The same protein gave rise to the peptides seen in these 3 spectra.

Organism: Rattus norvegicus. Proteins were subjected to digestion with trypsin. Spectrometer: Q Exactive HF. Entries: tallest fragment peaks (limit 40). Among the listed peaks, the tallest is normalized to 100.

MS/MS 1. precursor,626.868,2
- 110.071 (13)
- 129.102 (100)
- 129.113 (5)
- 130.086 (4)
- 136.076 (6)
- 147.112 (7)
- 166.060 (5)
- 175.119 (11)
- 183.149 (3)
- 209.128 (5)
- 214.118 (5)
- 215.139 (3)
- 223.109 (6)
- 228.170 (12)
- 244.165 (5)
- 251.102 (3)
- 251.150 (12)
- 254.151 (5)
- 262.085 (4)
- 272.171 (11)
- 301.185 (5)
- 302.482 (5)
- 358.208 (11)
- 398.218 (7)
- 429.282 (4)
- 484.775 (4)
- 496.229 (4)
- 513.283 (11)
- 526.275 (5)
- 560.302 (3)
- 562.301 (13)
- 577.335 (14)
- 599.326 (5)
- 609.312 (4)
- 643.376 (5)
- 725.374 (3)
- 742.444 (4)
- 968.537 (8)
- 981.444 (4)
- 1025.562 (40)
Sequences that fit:
#1 VKGPEVDVKGPK 99%
Annotation: 147.112 -> y1; 244.165 -> y2; 301.185 -> y3; 429.282 -> y4; 643.376 -> y6; 742.444 -> y7; 968.537 -> y9; 484.775 -> y9++; 1025.562 -> y10; 513.283 -> y10++; 577.335 -> y11++; 228.170 -> b2; 725.374 -> b7; 129.102 -> y1-H2O; 130.086 -> y1-NH3

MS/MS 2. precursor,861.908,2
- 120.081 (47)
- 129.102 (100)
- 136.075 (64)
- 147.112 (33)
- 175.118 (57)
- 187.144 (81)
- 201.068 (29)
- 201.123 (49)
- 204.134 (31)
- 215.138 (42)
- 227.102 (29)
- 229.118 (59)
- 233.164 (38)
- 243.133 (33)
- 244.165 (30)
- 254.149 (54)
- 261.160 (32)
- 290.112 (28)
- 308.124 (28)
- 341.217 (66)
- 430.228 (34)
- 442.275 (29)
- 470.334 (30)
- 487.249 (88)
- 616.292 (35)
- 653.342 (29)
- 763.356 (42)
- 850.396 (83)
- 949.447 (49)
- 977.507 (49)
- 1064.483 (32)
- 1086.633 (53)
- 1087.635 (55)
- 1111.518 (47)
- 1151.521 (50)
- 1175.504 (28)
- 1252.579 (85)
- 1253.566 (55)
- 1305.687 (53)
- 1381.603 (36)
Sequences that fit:
#1 LDIETSDVSFEGPEGK 99%
Annotation: 147.112 -> y1; 204.134 -> y2; 430.228 -> y4; 487.249 -> y5; 616.292 -> y6; 763.356 -> y7; 850.396 -> y8; 949.447 -> y9; 1064.483 -> y10; 1151.521 -> y11; 1252.579 -> y12; 1381.603 -> y13; 229.118 -> b2; 129.102 -> y1-H2O; 201.123 -> a2; 120.081 -> F immonium

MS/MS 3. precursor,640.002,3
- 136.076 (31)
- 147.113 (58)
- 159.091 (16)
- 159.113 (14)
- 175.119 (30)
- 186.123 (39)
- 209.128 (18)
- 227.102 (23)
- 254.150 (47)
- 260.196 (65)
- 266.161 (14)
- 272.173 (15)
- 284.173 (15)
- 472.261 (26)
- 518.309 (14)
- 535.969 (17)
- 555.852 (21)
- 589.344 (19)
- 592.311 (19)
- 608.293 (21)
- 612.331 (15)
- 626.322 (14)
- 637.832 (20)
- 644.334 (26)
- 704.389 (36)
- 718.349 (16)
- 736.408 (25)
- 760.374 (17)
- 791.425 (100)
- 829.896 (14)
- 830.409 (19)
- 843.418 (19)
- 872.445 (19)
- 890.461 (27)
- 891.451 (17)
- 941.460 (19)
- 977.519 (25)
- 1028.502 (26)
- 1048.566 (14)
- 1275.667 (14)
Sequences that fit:
#1 GKGGVTGSPEASVSGSKGDLK 99%
Annotation: 147.113 -> y1; 260.196 -> y2; 704.389 -> y7; 791.425 -> y8; 977.519 -> y10; 1048.566 -> y11; 637.832 -> y13++; 760.374 -> y16++; 186.123 -> b2; 644.334 -> b8; 941.460 -> b11; 1028.502 -> b12; 829.896 -> b19++; 626.322 -> b8-H2O; 227.102 -> internal PE

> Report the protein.
AHNAK nucleoprotein (Ahnak, A0ABK0LFP9).